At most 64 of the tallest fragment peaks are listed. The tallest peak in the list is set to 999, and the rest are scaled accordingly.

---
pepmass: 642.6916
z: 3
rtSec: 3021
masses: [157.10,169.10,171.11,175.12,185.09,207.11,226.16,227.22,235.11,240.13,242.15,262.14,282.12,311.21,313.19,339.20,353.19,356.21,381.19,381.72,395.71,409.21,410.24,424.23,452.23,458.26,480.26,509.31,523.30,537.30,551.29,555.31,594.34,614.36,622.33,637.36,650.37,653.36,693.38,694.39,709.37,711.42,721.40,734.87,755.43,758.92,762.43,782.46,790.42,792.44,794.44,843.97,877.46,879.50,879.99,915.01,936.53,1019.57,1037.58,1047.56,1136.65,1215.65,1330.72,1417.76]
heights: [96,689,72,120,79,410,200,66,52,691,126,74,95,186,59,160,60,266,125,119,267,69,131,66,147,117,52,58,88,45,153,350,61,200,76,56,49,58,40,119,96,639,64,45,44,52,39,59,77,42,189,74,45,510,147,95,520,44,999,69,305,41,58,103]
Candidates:
  PAAVAVSGHVTGPAPPTQLR (confidence 0.99)
Elemental formula: C85H140N26O25
Calculated monoisotopic mass: 1925.0483 Da
Error: +2.4 ppm
Intensity explained: 72%
Bond coverage: 16 of 19
Taxon: Danio rerio
Order taken from the database: P16-L19
Assignments: 169.10 is b2 | 171.11 is internal AV | 175.12 is y1 | 240.13 is b3 | 242.15 is internal QL | 282.12 is internal SGH | 311.21 is a4 | 313.19 is internal AAVA | 339.20 is b4 | 356.21 is y6²⁺ | 381.19 is internal VSGH | 395.71 is b9²⁺ | 410.24 is b5 | 509.31 is b6 | 537.30 is internal PPTQL | 614.36 is y5 | 637.36 is y12²⁺ | 653.36 is b8 | 694.39 is y6-NH3 | 711.42 is y6 | 758.92 is y15²⁺ | 762.43 is a9 | 782.46 is y7 | 790.42 is b9 | 794.44 is y16²⁺ | 843.97 is y17²⁺ | 879.50 is y8 | 915.01 is y19²⁺ | 936.53 is y9 | 1019.57 is y10-H2O | 1037.58 is y10 | 1047.56 is b12 | 1136.65 is y11 | 1215.65 is b14 | 1330.72 is y13 | 1417.76 is y14

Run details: Organism(s): Danio rerio. The protease here was trypsin. MS2 fragmentation method: HCD.